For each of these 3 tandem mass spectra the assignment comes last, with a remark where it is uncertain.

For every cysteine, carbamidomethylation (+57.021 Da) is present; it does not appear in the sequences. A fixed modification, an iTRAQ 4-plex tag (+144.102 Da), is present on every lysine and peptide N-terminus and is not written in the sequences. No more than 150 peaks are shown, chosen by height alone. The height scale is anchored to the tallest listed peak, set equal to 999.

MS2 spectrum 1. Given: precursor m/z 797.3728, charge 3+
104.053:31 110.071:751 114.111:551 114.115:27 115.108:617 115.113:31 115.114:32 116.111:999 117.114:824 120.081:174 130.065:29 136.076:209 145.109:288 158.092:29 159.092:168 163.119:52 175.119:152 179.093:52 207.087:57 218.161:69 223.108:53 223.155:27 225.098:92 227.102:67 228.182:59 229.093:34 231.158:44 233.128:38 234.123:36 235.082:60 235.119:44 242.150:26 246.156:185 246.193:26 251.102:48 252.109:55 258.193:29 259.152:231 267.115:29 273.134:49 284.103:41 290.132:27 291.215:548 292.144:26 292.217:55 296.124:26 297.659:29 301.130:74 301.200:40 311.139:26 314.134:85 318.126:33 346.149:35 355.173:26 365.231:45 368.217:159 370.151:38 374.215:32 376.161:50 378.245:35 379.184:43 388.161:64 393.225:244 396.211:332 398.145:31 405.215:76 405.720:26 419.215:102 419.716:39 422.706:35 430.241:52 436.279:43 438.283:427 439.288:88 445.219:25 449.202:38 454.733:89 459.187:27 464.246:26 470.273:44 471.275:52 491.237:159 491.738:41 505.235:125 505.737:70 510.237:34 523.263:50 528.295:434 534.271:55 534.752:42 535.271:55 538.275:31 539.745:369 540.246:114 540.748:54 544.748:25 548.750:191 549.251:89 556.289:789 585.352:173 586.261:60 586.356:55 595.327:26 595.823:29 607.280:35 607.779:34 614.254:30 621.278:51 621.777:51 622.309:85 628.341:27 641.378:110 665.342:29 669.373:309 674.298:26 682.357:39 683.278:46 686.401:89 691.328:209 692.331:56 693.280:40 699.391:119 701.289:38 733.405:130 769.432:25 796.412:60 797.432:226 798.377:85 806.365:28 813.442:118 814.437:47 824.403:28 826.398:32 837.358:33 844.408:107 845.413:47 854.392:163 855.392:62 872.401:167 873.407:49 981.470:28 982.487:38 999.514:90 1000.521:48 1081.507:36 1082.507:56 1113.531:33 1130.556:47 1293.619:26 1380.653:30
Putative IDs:
  NHPESYHSYMWNNFFK with an M+1 precursor (confidence 99%)
Mods: only the fixed ones; Formula: C106[13C]6H149N27[15N]2O28S; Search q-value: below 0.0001; Protein: Glucosamine-6-phosphate deaminase 2 (Gnpda2, Q9CRC9); Residues: 80-95; Order not fixed by the main ion series: P3-E4
Peaks accounted for:
| m/z | ion |
|---|---|
| 116.111 | tag reporter |
| 117.114 | tag reporter |
| 110.071 | H immonium |
| 115.108 | tag reporter |
| 114.111 | tag reporter |
| 291.215 | y1 |
| 438.283 | y2 |
| 539.745 | b8-H2O++ |
| 396.211 | b2 |
| 145.109 | intact tag |
| 259.152 | b1 |
| 691.328 | b5-H2O |
| 136.076 | Y immonium |
| 548.750 | b8++ |
| 120.081 | F immonium |
| 585.352 | y3 |
| 159.092 | W immonium |
| 872.401 | b6 |
| 854.392 | b6-H2O |
| 368.217 | a2 |
| 505.235 | b7++ |
| 699.391 | y4 |
| 813.442 | y5 |
| 540.246 | b8-H2O++ isotope |
| 844.408 | a6 |
| 225.098 | internal-HS |
| 999.514 | y6 |
| 549.251 | b8++ isotope |
| 439.288 | y2 isotope |
| 622.309 | b4 |
| 314.134 | internal-PES |
| 301.130 | internal-YH |
| 505.737 | b7++ isotope |
| 227.102 | internal-PE |
| 388.161 | internal-SYH |
| 855.392 | b6-H2O isotope |
| 207.087 | internal-HS-H2O |
| 692.331 | b5-H2O isotope |
| 586.356 | y3 isotope |
| 292.217 | y1 isotope |
| 540.748 | b8-H2O++ 2nd isotope |
| 223.108 | internal-SY-CO |
| 621.278 | b9-H2O++ |
| 621.777 | b9-H2O++ isotope |
| 376.161 | internal-NNF |
| 873.407 | b6 isotope |
| 273.134 | internal-YH-CO |
| 251.102 | internal-SY |
| 1000.521 | y6 isotope |
| 1130.556 | y7 |
| 845.413 | a6 isotope |
| 231.158 | a1 |
| 235.119 | internal-HP |
| 379.184 | b2-NH3 |
| 701.289 | internal-PESYHS |
| 982.487 | y6-NH3 |
| 370.151 | internal-SYH-H2O |
| 229.093 | internal-NN |
| 318.126 | internal-MW |
| 1113.531 | y7-NH3 |
| 115.114 | tag reporter |
| 115.113 | tag reporter |
| 104.053 | M immonium |
| 1380.653 | y9 |
| 614.254 | internal-PESYH |
| 114.115 | tag reporter |
| 290.132 | internal-MW-CO |
| 296.124 | internal-PES-H2O |
| 355.173 | b5++ |
| 1293.619 | y8 |

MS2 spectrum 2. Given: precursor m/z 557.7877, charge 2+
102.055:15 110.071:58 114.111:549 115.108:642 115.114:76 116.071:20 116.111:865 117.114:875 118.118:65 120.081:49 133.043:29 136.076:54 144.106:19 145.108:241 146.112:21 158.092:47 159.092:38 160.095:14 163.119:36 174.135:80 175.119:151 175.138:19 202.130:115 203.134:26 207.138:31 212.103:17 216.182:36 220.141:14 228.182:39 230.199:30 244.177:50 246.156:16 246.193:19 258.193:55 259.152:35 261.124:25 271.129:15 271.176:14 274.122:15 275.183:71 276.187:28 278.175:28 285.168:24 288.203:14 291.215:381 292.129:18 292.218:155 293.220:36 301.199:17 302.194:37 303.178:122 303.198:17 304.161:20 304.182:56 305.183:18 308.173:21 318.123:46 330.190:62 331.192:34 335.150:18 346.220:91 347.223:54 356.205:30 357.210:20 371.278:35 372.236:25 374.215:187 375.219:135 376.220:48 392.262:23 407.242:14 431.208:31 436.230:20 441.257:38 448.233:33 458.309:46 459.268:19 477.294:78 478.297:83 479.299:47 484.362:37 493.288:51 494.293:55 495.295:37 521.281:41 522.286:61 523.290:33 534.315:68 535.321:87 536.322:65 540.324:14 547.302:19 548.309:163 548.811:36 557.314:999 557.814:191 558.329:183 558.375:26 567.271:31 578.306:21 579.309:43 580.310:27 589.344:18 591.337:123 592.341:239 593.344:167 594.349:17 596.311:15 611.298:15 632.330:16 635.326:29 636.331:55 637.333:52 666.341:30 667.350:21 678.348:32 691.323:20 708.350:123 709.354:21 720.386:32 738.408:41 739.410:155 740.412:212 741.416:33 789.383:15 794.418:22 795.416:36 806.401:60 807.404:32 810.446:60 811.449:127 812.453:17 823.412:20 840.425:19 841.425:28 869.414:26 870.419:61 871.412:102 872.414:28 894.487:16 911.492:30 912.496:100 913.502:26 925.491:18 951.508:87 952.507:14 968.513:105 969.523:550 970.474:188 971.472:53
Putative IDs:
  YQMVLCR with an M+1 precursor (confidence 80%)
  another sequence or form (confidence 20%)
Peaks accounted for:
| m/z | ion |
|---|---|
| 117.114 | tag reporter |
| 116.111 | tag reporter |
| 115.108 | tag reporter |
| 114.111 | tag reporter |
| 145.108 | intact tag |
| 548.309 | y4 isotope |
| 175.119 | y1 |
| 115.114 | tag reporter |
| 118.118 | tag reporter isotope |
| 806.401 | y6 |
| 136.076 | Y immonium |
| 158.092 | y1-NH3 |
| 318.123 | y2-NH3 |
| 448.233 | y3 |
| 807.404 | y6 isotope |
| 678.348 | y5 |
| 431.208 | y3-NH3 |
| 567.271 | b3 |
| 666.341 | b4 |
| 133.043 | C(cam) immonium |
| 146.112 | intact tag isotope |
| 308.173 | b1 |
| 667.350 | b4 isotope |
| 436.230 | b2 |
| 547.302 | y4 |
| 335.150 | y2 |

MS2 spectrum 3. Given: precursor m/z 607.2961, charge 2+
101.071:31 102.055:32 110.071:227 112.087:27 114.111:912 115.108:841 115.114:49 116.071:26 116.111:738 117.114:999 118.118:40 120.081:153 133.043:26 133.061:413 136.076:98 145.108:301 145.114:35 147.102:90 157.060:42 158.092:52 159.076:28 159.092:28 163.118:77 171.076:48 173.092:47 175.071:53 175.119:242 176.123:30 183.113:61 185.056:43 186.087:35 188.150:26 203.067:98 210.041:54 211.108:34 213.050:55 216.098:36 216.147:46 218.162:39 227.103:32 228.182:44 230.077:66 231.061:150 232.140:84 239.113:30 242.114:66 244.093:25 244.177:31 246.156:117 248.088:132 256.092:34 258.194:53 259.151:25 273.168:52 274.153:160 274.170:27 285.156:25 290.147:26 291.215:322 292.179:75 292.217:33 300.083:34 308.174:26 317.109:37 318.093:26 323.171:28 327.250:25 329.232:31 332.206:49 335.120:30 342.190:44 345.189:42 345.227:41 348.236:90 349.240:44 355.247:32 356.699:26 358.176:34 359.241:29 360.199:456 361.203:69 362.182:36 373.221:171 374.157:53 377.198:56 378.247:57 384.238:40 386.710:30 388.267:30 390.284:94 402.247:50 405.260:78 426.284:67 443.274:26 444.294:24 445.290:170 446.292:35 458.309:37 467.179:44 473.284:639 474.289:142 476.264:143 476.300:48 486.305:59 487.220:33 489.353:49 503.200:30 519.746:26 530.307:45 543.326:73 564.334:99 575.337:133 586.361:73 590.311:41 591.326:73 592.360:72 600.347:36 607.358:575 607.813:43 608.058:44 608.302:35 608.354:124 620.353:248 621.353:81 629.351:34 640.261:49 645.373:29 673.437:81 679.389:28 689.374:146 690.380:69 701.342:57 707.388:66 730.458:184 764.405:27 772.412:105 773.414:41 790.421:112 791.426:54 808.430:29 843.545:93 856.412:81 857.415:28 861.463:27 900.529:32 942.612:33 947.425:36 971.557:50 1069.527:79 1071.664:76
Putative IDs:
  SQIFSTASDN (confidence 99%)
Mods: only the fixed ones; Formula: C48[13C]3H80N13[15N]O20; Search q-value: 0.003; Protein: Endoplasmic reticulum chaperone BiP (Hspa5, P20029); Residues: 449-458; Cleavage: one end was not made by the enzyme; Order not fixed by the main ion series: none
Peaks accounted for:
| m/z | ion |
|---|---|
| 117.114 | tag reporter |
| 114.111 | tag reporter |
| 115.108 | tag reporter |
| 116.111 | tag reporter |
| 473.284 | b3 |
| 360.199 | b2 |
| 133.061 | y1 |
| 145.108 | intact tag |
| 620.353 | b4 |
| 445.290 | a3 |
| 120.081 | F immonium |
| 231.061 | y2-NH3 |
| 689.374 | b5-H2O |
| 474.289 | b3 isotope |
| 248.088 | y2 |
| 790.421 | b6-H2O |
| 232.140 | b1 |
| 621.353 | b4 isotope |
| 592.360 | a4 |
| 690.380 | b5-H2O isotope |
| 361.203 | b2 isotope |
| 230.077 | y2-H2O |
| 707.388 | b5 |
| 791.426 | b6-H2O isotope |
| 115.114 | tag reporter |
| 332.206 | a2 |
| 342.190 | b2-H2O |
| 118.118 | tag reporter isotope |
| 317.109 | y3-H2O |
| 446.292 | a3 isotope |
| 101.071 | Q immonium |
| 335.120 | y3 |
| 808.430 | b6 |
| 679.389 | a5 |
| 861.463 | b7-H2O |
| 318.093 | y3-NH3 |

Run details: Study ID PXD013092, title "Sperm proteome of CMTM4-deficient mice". Species of origin: Mus musculus. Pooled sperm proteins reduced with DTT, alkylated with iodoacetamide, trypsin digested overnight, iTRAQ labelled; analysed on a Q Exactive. Recorded for this sample: material: sperm; itraq mix: Cmtm4 knockout and wild type. The protease here was trypsin. The experiment used Q Exactive as its mass spectrometer.